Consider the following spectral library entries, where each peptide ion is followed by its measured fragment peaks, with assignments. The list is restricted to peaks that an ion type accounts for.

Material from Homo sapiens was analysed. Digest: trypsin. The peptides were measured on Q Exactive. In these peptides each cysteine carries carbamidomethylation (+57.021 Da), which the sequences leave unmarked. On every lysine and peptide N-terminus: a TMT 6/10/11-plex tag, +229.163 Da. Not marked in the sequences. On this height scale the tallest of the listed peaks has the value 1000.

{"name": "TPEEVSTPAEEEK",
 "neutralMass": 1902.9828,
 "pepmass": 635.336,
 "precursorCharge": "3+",
 "ms2": [[141.102, 349, "PA-CO internal"], [169.097, 375, "PA internal"], [199.107, 107, "TP internal"], [227.102, 147, "PE internal"], [230.170, 823, "cleaved tag"], [298.139, 145, "PAE internal"], [303.222, 161, "a1"], [331.217, 615, "b1"], [356.145, 101, "PEE internal"], [376.275, 556, "y1"], [487.306, 86, "y2-H2O"], [505.317, 403, "y2"], [529.318, 153, "a3"], [557.313, 483, "b3"], [616.348, 90, "y3-H2O"], [658.360, 229, "a4"], [668.345, 54, "b4-H2O"], [686.354, 1000, "b4"], [745.391, 121, "y4-H2O"], [757.428, 86, "a5"], [763.402, 293, "y4"], [785.422, 203, "b5"], [834.439, 295, "y5"], [854.444, 229, "b6-H2O"], [872.456, 138, "b6"], [931.492, 241, "y6"], [955.492, 77, "b7-H2O"]]}
Est. probability: 0.99

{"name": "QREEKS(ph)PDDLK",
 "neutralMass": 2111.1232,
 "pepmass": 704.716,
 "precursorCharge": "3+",
 "ms2": [[112.087, 56, "immonium R-NH3"], [230.170, 1000, "cleaved tag"], [358.229, 80, "b1"], [376.275, 262, "y1"], [489.359, 445, "y2"], [514.331, 46, "b2"], [565.340, 53, "b5(2+)"], [599.850, 379, "b6-H3PO4(2+)"], [604.386, 241, "y3"], [643.369, 50, "b3"], [672.055, 290, "precursor-H3PO4(3+)"], [744.422, 70, "a4"], [755.386, 70, "b4-NH3"], [763.404, 148, "b9-H3PO4(2+)"], [772.410, 263, "b4"], [816.466, 265, "y5"]]}
Est. probability: 0.99

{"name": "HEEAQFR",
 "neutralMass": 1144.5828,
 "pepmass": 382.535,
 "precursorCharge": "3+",
 "ms2": [[110.071, 258, "immonium H"], [112.087, 115, "immonium R-NH3"], [120.081, 227, "immonium F"], [158.092, 360, "y1-NH3"], [175.119, 859, "y1"], [184.118, 186, "b1(2+)"], [200.102, 64, "AQ internal"], [230.170, 1000, "cleaved tag"], [248.639, 91, "b2(2+)"], [305.161, 120, "y2-NH3"], [313.161, 56, "b3(2+)"], [322.187, 161, "y2"], [339.233, 240, "a1"], [367.229, 536, "b1"], [433.218, 175, "y3-NH3"], [450.245, 93, "y3"], [468.277, 43, "a2"], [496.271, 167, "b2"], [521.283, 170, "y4"], [625.314, 52, "b3"]]}
Est. probability: 0.99

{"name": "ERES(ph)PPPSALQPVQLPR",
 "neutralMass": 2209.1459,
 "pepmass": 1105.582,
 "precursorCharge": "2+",
 "ms2": [[112.086, 34, "immonium R-NH3"], [158.092, 41, "y1-NH3"], [169.133, 43, "PV-CO internal"], [175.118, 113, "y1"], [197.128, 65, "PV internal"], [230.169, 331, "cleaved tag"], [255.144, 112, "y2-NH3"], [272.171, 145, "y2"], [325.186, 218, "QPV internal"], [331.216, 50, "a1"], [359.211, 63, "b1"], [368.229, 49, "y3-NH3"], [438.271, 68, "LQPV internal"], [515.312, 217, "b2"], [616.359, 169, "a3"], [627.328, 50, "b3-NH3"], [638.345, 57, "b10-H3PO4(2+)"], [644.355, 109, "b3"], [702.377, 107, "b11-H3PO4(2+)"], [709.433, 118, "y6"], [713.376, 1000, "b4-H3PO4"], [1056.588, 441, "precursor-H3PO4(2+)"], [1205.697, 82, "y11"], [1302.750, 133, "y12"], [1381.787, 53, "y13-H2O"], [1382.770, 69, "y13-NH3"], [1399.804, 658, "y13"], [1403.753, 95, "b11-H3PO4"], [1468.819, 50, "y14-H3PO4"], [1597.865, 46, "y15-H3PO4"]]}
Est. probability: 0.99

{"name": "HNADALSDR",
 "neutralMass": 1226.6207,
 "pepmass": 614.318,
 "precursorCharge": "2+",
 "ms2": [[110.071, 292, "immonium H"], [112.087, 93, "immonium R-NH3"], [158.092, 187, "y1-NH3"], [175.119, 650, "y1"], [230.170, 1000, "cleaved tag"], [273.119, 49, "y2-NH3"], [325.660, 41, "b4-NH3(2+)"], [334.170, 223, "b4(2+)"], [339.234, 155, "a1"], [360.151, 85, "y3-NH3"], [367.229, 109, "b1"], [369.690, 63, "b5(2+)"], [372.150, 51, "NADA internal"], [377.179, 39, "y3"], [481.273, 90, "b2"], [490.260, 50, "y4"], [524.313, 69, "a3"], [561.298, 563, "y5"], [667.335, 410, "b4"], [676.328, 50, "y6"], [738.372, 193, "b5"], [844.384, 53, "y8-NH3"], [861.407, 149, "y8"], [938.488, 50, "b7"]]}
Est. probability: 0.99

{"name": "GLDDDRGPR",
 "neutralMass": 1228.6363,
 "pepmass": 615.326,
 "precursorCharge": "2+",
 "ms2": [[112.087, 117, "immonium R-NH3"], [155.081, 114, "GP internal"], [158.092, 97, "y1-NH3"], [175.119, 451, "y1"], [230.170, 1000, "cleaved tag"], [255.145, 170, "y2-NH3"], [259.197, 100, "a1"], [272.171, 260, "y2"], [287.191, 432, "b1"], [312.166, 223, "y3-NH3"], [329.193, 683, "y3"], [372.280, 200, "a2"], [400.275, 167, "b2"], [468.267, 380, "y4-NH3"], [485.294, 596, "y4"], [515.302, 574, "b3"], [528.270, 163, "b8(2+)"], [582.309, 118, "y5-H2O"], [583.290, 257, "y5-NH3"], [600.318, 167, "y5"], [606.320, 238, "precursor-H2O(2+)"], [606.811, 326, "precursor-NH3(2+)"], [630.329, 797, "b4"], [698.321, 122, "y6-NH3"], [745.354, 628, "b5"]]}
Est. probability: 0.99